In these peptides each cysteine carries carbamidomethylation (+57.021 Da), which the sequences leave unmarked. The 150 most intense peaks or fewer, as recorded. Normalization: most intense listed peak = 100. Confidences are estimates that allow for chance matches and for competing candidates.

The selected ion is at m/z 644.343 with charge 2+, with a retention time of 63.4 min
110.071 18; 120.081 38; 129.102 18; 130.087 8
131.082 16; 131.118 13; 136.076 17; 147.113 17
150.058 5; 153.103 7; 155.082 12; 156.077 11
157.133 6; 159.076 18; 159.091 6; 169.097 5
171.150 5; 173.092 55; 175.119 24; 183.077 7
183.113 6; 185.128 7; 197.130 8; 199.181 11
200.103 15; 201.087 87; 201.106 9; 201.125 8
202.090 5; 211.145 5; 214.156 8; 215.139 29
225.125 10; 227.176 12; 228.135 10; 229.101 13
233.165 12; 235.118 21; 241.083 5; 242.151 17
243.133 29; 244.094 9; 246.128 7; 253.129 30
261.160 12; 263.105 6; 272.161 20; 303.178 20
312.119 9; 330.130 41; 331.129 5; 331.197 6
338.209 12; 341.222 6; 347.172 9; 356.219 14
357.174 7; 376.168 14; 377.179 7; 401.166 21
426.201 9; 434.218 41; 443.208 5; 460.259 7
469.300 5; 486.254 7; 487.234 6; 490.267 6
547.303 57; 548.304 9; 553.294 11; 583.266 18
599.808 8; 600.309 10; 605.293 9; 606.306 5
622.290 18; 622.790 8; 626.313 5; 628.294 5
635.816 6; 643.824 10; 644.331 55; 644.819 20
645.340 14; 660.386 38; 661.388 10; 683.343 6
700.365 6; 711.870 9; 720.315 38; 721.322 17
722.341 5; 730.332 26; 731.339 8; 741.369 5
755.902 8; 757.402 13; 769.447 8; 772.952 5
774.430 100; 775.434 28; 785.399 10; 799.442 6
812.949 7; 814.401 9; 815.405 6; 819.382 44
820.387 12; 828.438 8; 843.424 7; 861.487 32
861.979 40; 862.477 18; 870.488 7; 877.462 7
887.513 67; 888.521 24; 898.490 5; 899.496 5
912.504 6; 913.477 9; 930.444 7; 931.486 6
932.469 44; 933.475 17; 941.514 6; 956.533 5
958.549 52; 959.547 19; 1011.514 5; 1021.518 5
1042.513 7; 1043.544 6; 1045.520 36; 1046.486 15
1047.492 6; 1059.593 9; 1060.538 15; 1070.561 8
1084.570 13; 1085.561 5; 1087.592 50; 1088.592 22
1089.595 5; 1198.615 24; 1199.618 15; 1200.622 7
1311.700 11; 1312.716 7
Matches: {"AEEALNLLMQR": "99%"}
Matched intensity: 40%; Bonds covered: 9 of 10; Source protein: CD109 antigen (Cd109, Q8R422); Organism: Mus musculus; Precursor neutral mass: 1286.671 Da; Residues whose order the peaks leave open: A1-E2
Labelled peaks: 157.133 = internal AL-CO, 173.092 = a2, 175.119 = y1, 183.077 = b2-H2O, 185.128 = internal AL, 199.181 = internal LL-CO, 201.087 = b2, 202.090 = b2 isotope, 227.176 = internal LL, 228.135 = internal LN, 303.178 = y2, 312.119 = b3-H2O, 330.130 = b3, 331.129 = b3 isotope, 401.166 = b4, 434.218 = y3, 547.303 = y4, 548.304 = y4 isotope, 600.309 = y10-NH3(2+), 628.294 = b6, 660.386 = y5, 661.388 = y5 isotope, 757.402 = y6-NH3, 774.430 = y6, 775.434 = y6 isotope, 870.488 = y7-NH3, 887.513 = y7, 888.521 = y7 isotope, 958.549 = y8, 959.547 = y8 isotope, 1070.561 = y9-NH3, 1087.592 = y9, 1088.592 = y9 isotope, 1089.595 = y9 2nd isotope, 1198.615 = y10-H2O, 1199.618 = y10-H2O isotope, 1200.622 = y10-H2O 2nd isotope

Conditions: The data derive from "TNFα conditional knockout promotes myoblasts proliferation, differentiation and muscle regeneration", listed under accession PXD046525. The sample comes from Mus musculus. Recorded for this sample: material: primary myoblasts; genotype: floxed control (Tnf flox); time: 2 days differentiation; extract: cytoplasmic protein fraction. Enzymatic digestion was performed using trypsin. The measurements used Orbitrap Exploris 480 as the mass spectrometer and HCD for fragmentation.